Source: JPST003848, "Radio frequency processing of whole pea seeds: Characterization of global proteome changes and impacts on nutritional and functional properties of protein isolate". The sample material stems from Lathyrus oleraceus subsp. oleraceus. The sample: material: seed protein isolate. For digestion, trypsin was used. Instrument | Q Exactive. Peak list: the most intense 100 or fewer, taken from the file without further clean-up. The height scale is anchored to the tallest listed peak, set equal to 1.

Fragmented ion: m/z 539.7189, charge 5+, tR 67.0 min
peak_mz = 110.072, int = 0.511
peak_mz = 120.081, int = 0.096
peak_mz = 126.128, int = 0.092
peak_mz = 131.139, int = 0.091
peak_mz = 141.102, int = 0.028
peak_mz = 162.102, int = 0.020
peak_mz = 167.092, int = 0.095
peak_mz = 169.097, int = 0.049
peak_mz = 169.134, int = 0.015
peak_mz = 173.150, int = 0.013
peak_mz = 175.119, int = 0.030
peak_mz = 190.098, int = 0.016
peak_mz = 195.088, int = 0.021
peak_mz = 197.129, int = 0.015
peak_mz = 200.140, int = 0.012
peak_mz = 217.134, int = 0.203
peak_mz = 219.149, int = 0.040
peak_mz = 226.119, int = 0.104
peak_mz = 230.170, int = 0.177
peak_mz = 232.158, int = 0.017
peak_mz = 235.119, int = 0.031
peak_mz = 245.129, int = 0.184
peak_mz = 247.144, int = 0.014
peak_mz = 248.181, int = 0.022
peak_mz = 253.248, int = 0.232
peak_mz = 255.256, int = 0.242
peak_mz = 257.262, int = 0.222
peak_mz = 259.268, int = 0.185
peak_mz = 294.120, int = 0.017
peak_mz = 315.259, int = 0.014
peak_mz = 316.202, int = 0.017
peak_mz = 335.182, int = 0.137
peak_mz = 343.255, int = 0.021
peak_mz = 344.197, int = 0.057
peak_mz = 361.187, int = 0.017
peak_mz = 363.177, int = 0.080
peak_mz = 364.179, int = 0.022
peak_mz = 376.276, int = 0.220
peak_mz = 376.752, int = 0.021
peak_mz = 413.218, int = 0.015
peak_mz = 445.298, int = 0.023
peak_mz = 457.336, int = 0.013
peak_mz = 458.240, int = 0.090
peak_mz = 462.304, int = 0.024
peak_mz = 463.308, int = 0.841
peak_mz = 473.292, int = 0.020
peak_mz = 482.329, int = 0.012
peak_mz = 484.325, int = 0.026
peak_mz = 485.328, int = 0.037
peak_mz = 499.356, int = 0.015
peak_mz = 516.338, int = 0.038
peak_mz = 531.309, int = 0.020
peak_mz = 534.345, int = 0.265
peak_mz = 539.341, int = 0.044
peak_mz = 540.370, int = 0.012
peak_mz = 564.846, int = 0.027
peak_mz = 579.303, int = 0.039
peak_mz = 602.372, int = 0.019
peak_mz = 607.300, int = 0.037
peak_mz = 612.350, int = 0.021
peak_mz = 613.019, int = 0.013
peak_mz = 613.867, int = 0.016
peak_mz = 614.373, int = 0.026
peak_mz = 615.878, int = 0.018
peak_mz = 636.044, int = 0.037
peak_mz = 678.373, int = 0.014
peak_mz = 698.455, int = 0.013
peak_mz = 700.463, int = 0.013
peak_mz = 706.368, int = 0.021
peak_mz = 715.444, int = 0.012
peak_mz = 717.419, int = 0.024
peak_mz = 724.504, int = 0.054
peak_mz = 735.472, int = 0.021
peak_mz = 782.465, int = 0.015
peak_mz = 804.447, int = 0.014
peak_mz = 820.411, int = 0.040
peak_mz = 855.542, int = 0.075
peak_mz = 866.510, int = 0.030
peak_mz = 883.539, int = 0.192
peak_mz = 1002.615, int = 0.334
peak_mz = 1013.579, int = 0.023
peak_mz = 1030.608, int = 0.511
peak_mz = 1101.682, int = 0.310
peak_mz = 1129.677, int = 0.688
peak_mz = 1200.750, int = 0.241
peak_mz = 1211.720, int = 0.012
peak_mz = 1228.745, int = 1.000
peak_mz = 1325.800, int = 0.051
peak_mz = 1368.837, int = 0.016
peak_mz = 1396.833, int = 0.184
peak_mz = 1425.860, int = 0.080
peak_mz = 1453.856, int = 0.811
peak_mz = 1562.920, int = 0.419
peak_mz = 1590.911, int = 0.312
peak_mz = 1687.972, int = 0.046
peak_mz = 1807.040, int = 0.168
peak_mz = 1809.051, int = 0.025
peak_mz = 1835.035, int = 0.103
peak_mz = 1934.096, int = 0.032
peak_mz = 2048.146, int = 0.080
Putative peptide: [+229.1629]-LRPGVMFVVPAGHPFVNIASK[+229.1629]
Certainty: 0.99
Chemical formula: C121[13C]8H206N30[15N]2O28S
Calculated monoisotopic mass: 2693.5609 Da
Precursor error: -1.0 ppm
Matched intensity: 84%
Bond coverage: 18 of 20
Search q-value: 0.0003
Organism: Pisum sativum
Stretches of unproven order: P3-V5
Peak labels: imm(H) 110.072, imm(F) 120.081, tag reporter 126.128, tag reporter 131.139, internal PA-CO 141.102, internal GH-CO 167.092, internal PA 169.097, internal VP-CO 169.134, internal GH 195.088, internal VP 197.129, internal PF-CO 217.134, internal FV-CO 219.149, internal PAG 226.119, whole tag 230.170, y2++ 232.158, internal HP 235.119, internal PF 245.129, internal FV 247.144, a1 315.259, b1 343.255, internal PFV 344.197, internal FVN 361.187, internal PAGH 363.177, internal PAGH isotope 364.179, y1 376.276, b5++ 376.752, y2-H2O 445.298, internal PFVN 458.240, y2 463.308, b2-NH3 482.329, b2 499.356, y3-H2O 516.338, y3 534.345, internal PAGHPF 607.300, b15+++ 612.350, b5-NH3 735.472, a6 855.542, b6-NH3 866.510, b6 883.539, a7 1002.615, b7-NH3 1013.579, b7 1030.608, a8 1101.682, b8 1129.677, a9 1200.750, b9-NH3 1211.720, b9 1228.745, b10 1325.800, a11 1368.837, b11 1396.833, a12 1425.860, b12 1453.856, a13 1562.920, b13 1590.911, b14 1687.972, a15 1807.040, b15 1835.035, b16 1934.096, b17 2048.146